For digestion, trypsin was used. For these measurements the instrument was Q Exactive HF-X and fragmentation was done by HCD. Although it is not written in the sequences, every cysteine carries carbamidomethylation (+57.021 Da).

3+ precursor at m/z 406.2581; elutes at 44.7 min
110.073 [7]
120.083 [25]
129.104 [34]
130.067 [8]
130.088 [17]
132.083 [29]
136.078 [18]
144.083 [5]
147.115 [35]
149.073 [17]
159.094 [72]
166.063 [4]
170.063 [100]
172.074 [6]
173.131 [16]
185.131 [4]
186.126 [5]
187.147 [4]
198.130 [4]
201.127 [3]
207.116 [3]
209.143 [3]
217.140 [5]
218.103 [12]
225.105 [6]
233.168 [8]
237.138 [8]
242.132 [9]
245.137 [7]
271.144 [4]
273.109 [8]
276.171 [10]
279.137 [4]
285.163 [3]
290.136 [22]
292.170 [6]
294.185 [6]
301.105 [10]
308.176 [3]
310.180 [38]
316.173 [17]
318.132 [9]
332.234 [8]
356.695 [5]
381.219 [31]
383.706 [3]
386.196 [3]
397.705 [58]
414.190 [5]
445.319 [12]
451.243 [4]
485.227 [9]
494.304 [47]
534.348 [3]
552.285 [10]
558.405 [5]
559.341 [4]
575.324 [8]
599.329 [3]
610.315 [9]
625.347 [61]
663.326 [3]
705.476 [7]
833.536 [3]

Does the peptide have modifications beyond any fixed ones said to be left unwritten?
No modifications to list.

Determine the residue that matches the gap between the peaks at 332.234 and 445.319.
The gap is 113.085, which matches leucine or isoleucine (L/I), residue mass 113.084.

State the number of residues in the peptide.
A total of 11 residues.

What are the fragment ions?
120.083 = F immonium | 129.104 = a2 | 130.088 = y1-NH3 | 147.115 = y1 | 271.144 = b3 | 332.234 = y3 | 445.319 = y4 | 558.405 = y5 | 705.476 = y6 | 833.536 = y7

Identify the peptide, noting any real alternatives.
* VGNLQFIIGKK (0.99)

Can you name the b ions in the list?
b3.

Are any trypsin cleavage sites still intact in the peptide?
The sequence shows 1: after K10.